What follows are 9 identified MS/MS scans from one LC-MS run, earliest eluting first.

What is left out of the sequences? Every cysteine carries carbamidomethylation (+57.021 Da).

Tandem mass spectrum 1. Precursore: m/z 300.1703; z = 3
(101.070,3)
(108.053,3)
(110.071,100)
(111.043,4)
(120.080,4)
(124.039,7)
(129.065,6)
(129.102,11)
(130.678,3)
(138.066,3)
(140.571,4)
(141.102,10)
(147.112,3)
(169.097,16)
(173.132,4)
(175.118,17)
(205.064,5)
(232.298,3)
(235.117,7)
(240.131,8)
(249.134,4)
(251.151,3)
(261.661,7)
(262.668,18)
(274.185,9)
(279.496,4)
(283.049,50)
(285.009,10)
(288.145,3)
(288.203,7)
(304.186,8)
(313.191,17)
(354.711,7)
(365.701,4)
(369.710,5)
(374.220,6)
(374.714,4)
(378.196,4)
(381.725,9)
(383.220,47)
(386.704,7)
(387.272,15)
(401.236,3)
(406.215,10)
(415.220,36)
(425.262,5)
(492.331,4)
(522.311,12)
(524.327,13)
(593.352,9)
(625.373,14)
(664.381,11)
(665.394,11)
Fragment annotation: 175.118 is y1, 288.203 is y2, 425.262 is y3, 522.311 is y4, 261.661 is y4²⁺, 593.352 is y5, 664.381 is y6, 235.117 is b2, 288.145 is b3-H2O, 240.131 is PAA internal, 110.071 is imm H
Likeliest peptide: HPAAPHLR
Assignment confidence: 99%
Monoisotopic mass: 897.4933 Da; Precursor error: -4.7 ppm

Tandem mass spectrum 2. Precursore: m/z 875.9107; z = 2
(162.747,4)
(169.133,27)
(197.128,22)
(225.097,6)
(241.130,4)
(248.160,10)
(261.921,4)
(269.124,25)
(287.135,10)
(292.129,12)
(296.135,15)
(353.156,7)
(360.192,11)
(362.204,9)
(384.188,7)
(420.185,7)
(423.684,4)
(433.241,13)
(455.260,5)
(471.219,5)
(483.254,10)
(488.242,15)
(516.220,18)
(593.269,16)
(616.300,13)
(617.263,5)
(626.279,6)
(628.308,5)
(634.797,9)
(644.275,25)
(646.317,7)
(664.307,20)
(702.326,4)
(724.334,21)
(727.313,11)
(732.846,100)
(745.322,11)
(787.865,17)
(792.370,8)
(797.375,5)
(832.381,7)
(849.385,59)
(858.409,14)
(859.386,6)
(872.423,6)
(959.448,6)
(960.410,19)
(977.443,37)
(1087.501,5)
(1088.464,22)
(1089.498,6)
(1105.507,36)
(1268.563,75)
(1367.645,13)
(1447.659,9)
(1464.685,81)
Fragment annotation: 248.160 is y2, 362.204 is y3, 433.241 is y4, 593.269 is y5, 664.307 is y6, 792.370 is y7, 849.385 is y8, 977.443 is y9, 1105.507 is y10, 1268.563 is y11, 1367.645 is y12, 1464.685 is y13, 732.846 is y13²⁺, 287.135 is b3, 384.188 is b4, 483.254 is b5, 646.317 is b6, 959.448 is b9, 1087.501 is b10, 960.410 is y9-NH3, 1088.464 is y10-NH3, 626.279 is y11-NH3²⁺, 1447.659 is y13-NH3, 724.334 is y13-NH3²⁺, 787.865 is y14-H2O²⁺, 269.124 is b3-H2O, 628.308 is b6-H2O, 455.260 is a5, 169.133 is PV-CO internal, 197.128 is PV internal, 292.129 is YQ internal, 360.192 is PVY internal, 420.185 is YQQ internal
Likeliest peptide: ASQPVYQQGQACANTK
Assignment confidence: 99%
Monoisotopic mass: 1749.8104 Da; Precursor error: -2.0 ppm

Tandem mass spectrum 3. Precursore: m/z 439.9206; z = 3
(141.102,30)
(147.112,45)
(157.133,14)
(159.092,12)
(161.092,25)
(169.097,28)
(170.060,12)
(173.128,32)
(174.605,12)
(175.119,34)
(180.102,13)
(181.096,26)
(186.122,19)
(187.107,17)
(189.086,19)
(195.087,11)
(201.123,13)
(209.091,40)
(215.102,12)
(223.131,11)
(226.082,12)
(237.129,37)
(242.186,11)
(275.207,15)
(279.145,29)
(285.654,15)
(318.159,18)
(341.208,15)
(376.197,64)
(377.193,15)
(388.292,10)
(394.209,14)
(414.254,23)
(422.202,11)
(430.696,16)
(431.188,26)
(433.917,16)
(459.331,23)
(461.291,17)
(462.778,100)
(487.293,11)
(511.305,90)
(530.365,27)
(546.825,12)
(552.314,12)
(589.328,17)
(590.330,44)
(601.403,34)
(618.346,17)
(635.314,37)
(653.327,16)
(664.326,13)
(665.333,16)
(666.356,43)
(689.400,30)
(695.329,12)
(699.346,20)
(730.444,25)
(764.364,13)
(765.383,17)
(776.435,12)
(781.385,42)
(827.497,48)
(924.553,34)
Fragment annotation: 147.112 is y1, 275.207 is y2, 388.292 is y3, 459.331 is y4, 530.365 is y5, 601.403 is y6, 730.444 is y7, 827.497 is y8, 414.254 is y8²⁺, 924.553 is y9, 462.778 is y9²⁺, 511.305 is y10²⁺, 341.208 is y10³⁺, 546.825 is y11²⁺, 394.209 is b4, 209.091 is b2-NH3, 279.145 is b3-H2O, 376.197 is b4-H2O, 699.346 is b7-H2O, 433.917 is prec-H2O³⁺, 141.102 is PA-CO internal, 169.097 is PA internal, 242.186 is LK internal
Likeliest peptide: QPAPPPEAAALKK
Assignment confidence: 99%
Monoisotopic mass: 1316.7452 Da; Precursor error: -4.0 ppm; Source protein: Kinectin 1 (Ktn1, A0A8C2MDD5); Organism: Cricetulus griseus

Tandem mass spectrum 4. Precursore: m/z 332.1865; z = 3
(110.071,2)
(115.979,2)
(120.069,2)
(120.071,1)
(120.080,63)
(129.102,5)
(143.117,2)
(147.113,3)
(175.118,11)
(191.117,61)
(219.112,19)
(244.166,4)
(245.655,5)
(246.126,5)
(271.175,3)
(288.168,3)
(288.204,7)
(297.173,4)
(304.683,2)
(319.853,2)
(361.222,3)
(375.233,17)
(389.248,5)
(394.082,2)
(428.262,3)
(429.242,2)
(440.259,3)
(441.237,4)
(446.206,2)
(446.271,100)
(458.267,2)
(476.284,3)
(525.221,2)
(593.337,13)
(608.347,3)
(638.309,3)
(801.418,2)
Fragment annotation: 147.113 is y1, 244.166 is y2, 608.347 is y5, 304.683 is y5²⁺, 361.222 is y6²⁺, 441.237 is y7²⁺, 638.309 is b5, 129.102 is y1-H2O, 246.126 is a2, 110.071 is imm H
Likeliest peptide: LCLHNLPK
Assignment confidence: 90%
Monoisotopic mass: 993.5430 Da; Precursor error: -5.3 ppm

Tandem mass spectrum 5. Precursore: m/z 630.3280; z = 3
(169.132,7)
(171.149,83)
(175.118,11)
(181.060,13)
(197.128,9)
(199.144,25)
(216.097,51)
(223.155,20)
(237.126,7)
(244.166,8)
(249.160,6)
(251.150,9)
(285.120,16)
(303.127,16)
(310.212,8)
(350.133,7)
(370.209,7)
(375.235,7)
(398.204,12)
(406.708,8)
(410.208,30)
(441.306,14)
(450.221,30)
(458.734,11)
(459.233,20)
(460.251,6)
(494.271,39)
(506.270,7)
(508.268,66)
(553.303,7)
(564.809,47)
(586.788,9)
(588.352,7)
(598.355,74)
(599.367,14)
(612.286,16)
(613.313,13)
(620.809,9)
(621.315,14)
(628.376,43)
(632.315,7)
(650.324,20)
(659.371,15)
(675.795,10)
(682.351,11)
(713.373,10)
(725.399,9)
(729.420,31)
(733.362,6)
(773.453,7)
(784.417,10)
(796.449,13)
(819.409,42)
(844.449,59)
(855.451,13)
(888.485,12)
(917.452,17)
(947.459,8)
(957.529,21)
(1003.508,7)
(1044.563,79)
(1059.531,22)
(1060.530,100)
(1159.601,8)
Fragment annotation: 598.355 is y6, 713.373 is y7, 784.417 is y8, 855.451 is y9, 506.270 is b5, 650.324 is b7, 632.315 is b7-H2O, 917.452 is b10-H2O
Likeliest peptide: HVTPASGPTSVAADPPSIGK
Assignment confidence: 90%
Monoisotopic mass: 1887.9690 Da; Precursor error: -3.6 ppm; Source protein: Serine/Arginine-related protein 53 isoform X2 (Rsrc1, A0A8C2LIG2); Organism: Cricetulus griseus

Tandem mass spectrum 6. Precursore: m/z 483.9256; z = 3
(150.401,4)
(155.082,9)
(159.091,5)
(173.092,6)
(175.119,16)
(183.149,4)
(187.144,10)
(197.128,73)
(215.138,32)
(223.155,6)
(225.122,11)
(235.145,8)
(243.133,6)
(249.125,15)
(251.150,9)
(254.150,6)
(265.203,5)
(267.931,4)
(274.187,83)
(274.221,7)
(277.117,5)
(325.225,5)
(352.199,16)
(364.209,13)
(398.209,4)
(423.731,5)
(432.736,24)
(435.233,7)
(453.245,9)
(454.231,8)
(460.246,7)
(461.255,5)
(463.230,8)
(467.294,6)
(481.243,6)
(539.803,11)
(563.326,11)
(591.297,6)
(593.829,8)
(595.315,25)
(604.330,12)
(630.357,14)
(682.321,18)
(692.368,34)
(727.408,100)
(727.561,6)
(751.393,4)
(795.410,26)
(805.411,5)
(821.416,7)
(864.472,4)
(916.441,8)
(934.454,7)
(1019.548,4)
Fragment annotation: 175.119 is y1, 274.187 is y2, 460.246 is y4, 630.357 is y6, 727.408 is y7, 364.209 is y7²⁺, 864.472 is y8, 432.736 is y8²⁺, 539.803 is y10²⁺, 604.330 is y11²⁺, 243.133 is b2, 423.731 is y8-H2O²⁺, 595.315 is y11-H2O²⁺, 225.122 is b2-H2O, 215.138 is a2, 155.082 is PG internal, 223.155 is LH-CO internal, 251.150 is LH internal, 352.199 is TLH internal, 454.231 is PGLAD internal, 481.243 is ETLH internal
Likeliest peptide: ELETLHPGLADVR
Assignment confidence: 99%
Monoisotopic mass: 1448.7623 Da; Precursor error: -5.1 ppm; Source protein: Molybdopterin synthase sulfur carrier subunit (Mocs2, A0A8C2QMN9); Organism: Cricetulus griseus

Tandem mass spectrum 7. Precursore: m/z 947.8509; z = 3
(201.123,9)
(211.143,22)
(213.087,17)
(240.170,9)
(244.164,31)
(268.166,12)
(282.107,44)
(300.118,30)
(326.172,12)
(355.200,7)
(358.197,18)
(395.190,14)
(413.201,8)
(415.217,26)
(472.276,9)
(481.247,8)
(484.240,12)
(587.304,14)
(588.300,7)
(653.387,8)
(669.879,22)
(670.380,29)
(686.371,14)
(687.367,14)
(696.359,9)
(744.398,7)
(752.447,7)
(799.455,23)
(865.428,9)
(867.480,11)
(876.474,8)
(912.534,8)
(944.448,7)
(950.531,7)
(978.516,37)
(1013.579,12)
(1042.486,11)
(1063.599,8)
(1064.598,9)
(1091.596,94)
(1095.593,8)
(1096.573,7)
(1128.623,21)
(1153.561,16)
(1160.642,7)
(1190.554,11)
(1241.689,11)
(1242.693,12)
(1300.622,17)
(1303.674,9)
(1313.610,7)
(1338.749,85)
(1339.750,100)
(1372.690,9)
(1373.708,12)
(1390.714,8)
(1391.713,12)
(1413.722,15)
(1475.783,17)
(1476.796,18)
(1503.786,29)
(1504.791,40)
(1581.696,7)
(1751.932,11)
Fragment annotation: 244.164 is y2, 472.276 is y4, 587.304 is y5, 686.371 is y6, 799.455 is y7, 912.534 is y8, 1013.579 is y9, 1128.623 is y10, 1241.689 is y11, 1338.749 is y12, 669.879 is y12²⁺, 865.428 is b7, 978.516 is b8, 1091.596 is b9, 1303.674 is b11, 1390.714 is b12, 1503.786 is b13, 355.200 is y3-H2O, 481.247 is b8-NH3²⁺, 1372.690 is b12-H2O, 1063.599 is a9, 201.123 is SL internal, 211.143 is LP internal, 213.087 is PD internal, 282.107 is PDS-H2O internal, 300.118 is PDS internal, 326.172 is LPD internal, 413.201 is LPDS internal, 653.387 is PLDTLL internal, 670.380 is y12²⁺ M+1, 1064.598 is a9 M+1, 1242.693 is y11 M+1, 1339.750 is y12 M+1, 1391.713 is b12 M+1, 1504.791 is b13 M+1
Likeliest peptide: GNNIRYFILPDSLPLDTLLVDVEPK
Assignment confidence: 99%
Monoisotopic mass: 2840.5324 Da; Precursor error: -0.5 ppm; Source protein: Small nuclear ribonucleoprotein Sm D1 (Snrpd1, A0A8C2MQG7); Organism: Cricetulus griseus

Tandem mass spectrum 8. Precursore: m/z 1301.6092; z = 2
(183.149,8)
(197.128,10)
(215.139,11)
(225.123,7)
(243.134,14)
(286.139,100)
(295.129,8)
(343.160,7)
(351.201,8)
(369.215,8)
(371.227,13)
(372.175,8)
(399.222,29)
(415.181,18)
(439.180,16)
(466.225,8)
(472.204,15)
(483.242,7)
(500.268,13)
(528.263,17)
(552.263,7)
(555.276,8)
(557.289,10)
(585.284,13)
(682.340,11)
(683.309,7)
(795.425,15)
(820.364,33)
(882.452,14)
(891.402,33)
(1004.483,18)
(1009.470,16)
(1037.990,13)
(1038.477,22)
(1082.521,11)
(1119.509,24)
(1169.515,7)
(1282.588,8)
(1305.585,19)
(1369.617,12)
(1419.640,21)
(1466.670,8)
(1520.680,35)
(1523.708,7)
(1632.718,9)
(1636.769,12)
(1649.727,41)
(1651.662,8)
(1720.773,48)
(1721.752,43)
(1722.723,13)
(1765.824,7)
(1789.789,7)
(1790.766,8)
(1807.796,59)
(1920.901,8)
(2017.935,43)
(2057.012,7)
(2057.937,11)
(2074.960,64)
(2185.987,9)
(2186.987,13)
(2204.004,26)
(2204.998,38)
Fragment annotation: 295.129 is y2, 439.180 is y4, 552.263 is y5, 683.309 is y6, 820.364 is y7, 891.402 is y8, 1004.483 is y9, 1119.509 is y10, 1305.585 is y11, 1419.640 is y12, 1520.680 is y13, 1649.727 is y14, 1720.773 is y15, 1807.796 is y16, 1920.901 is y17, 2017.935 is y18, 1009.470 is y18²⁺, 2074.960 is y19, 1037.990 is y19²⁺, 2204.004 is y20, 286.139 is b3, 399.222 is b4, 528.263 is b5, 585.284 is b6, 682.340 is b7, 795.425 is b8, 882.452 is b9, 1082.521 is b11, 1632.718 is y14-NH3, 1789.789 is y16-H2O, 1790.766 is y16-NH3, 2057.937 is y19-NH3, 2185.987 is y20-H2O, 2186.987 is y20-NH3, 1466.670 is b14-NH3, 1765.824 is b17-NH3, 371.227 is a4, 500.268 is a5, 557.289 is a6, 215.139 is EI-CO internal, 225.123 is EI-H2O internal, 243.134 is EI internal, 369.215 is PLSA internal, 372.175 is EIE internal, 2204.998 is y20 M+1
Likeliest peptide: GVEIEGPLSAETNWDIAHMISGFE
Assignment confidence: 99%
Monoisotopic mass: 2601.2057 Da; Precursor error: -0.7 ppm

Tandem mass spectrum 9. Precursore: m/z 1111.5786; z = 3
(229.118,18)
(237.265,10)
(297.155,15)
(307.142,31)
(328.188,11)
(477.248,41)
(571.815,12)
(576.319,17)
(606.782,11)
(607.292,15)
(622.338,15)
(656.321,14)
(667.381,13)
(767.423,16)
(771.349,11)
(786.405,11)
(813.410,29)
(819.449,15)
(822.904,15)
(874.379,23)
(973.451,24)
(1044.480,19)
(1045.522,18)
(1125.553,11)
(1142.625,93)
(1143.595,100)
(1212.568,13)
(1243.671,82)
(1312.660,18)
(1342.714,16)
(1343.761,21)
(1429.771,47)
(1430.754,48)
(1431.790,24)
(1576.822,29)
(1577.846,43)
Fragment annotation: 307.142 is y2, 477.248 is y4, 576.319 is y5, 1142.625 is y10, 571.815 is y10²⁺, 1243.671 is y11, 622.338 is y11²⁺, 1429.771 is y13, 1576.822 is y14, 229.118 is b2, 328.188 is b3, 874.379 is b8, 973.451 is b9, 1044.480 is b10, 1125.553 is b11-H2O, 1212.568 is b12-H2O
Likeliest peptide: LDVENSSEVAVSVLNSLFSVTPLNELVGICK
Assignment confidence: 90%
Monoisotopic mass: 3331.7221 Da; Precursor error: -2.4 ppm

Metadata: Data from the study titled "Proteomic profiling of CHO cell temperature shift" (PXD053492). Organism: Cricetulus griseus. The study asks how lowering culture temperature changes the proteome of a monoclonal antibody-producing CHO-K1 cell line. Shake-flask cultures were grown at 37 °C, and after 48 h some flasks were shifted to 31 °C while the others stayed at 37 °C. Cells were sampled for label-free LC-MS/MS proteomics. Sample details: strain: CHO-K1 (monoclonal antibody producing); material: cells; medium: SFM-II; treatment: temperature shift to 31 °C. Proteins were proteolysed with trypsin. Fragmentation was carried out by HCD, with Orbitrap Eclipse as the instrument.